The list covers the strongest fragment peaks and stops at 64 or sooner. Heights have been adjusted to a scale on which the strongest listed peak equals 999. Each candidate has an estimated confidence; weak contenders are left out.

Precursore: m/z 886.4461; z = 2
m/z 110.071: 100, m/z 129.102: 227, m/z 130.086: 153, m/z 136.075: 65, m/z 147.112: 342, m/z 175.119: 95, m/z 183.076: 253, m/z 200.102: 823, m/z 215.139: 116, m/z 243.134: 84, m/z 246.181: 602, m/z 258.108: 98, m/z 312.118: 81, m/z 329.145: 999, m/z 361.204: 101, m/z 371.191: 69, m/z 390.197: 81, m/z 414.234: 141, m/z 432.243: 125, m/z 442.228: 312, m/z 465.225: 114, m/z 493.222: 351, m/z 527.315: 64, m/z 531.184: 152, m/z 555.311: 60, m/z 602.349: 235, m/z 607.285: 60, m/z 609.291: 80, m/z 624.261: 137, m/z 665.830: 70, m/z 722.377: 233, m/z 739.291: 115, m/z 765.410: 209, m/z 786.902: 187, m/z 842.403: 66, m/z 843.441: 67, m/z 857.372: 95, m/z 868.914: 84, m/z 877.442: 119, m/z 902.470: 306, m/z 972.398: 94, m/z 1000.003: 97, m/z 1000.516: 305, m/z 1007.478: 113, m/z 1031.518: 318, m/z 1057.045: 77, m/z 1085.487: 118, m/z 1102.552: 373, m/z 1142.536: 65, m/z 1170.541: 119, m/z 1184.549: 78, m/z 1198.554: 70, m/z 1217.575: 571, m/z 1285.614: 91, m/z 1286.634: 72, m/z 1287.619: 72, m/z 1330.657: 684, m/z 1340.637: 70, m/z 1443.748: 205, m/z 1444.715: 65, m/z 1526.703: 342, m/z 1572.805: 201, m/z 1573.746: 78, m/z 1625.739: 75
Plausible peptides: {"AQEILDAEHYGLADVK": "99%"}
PTMs: none
Molecular formula: C78H122N20O27
Error: -0.7 ppm
Explained intensity: 78%
Precursor neutral mass: 1770.878 Da
Order not fixed by the main ion series: A1-Q2, G11-L12
Interpreted peaks: 147.11 is y_1+, 246.18 is y_2+, 361.20 is y_3+, 432.24 is y_4+, 602.35 is y_6+, 765.41 is y_7+, 902.47 is y_8+, 1031.52 is y_9+, 1102.55 is y_10+, 1217.58 is y_11+, 609.29 is y_11++, 1330.66 is y_12+, 665.83 is y_12++, 1443.75 is y_13+, 722.38 is y_13++, 1572.81 is y_14+, 786.90 is y_14++, 200.10 is b_2+, 329.15 is b_3+, 442.23 is b_4+, 555.31 is b_5+, 1007.48 is b_9+, 1170.54 is b_10+, 1340.64 is b_12+, 1526.70 is b_14+, 129.10 is y_1-H2O+, 130.09 is y_1-NH3+, 414.23 is y_4-H2O+, 527.32 is y_5-H2O+, 842.40 is y_15-NH3++, 183.08 is b_2-NH3+, 312.12 is b_3-NH3+, 1142.54 is a_10+, 877.44 is prec-H2O++, 215.14 is EI-CO internal, 243.13 is EI internal, 258.11 is QE internal, 371.19 is QEI internal, 110.07 is H immonium, 136.08 is Y immonium

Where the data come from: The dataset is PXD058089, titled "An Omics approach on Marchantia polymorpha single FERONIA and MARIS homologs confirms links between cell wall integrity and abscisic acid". In terms of species, the sample is from Marchantia polymorpha. Experimental condition: run type: fraction series; material: thallus with rhizoids; pooled conditions: Tak-1, Tak-2, Mpfer-1, Mpmri-1; extract: strong cation exchange fractionation; fraction: SCX fraction 6. The peptides come from proteins digested with trypsin. Data were collected with HCD fragmentation on Q Exactive Plus.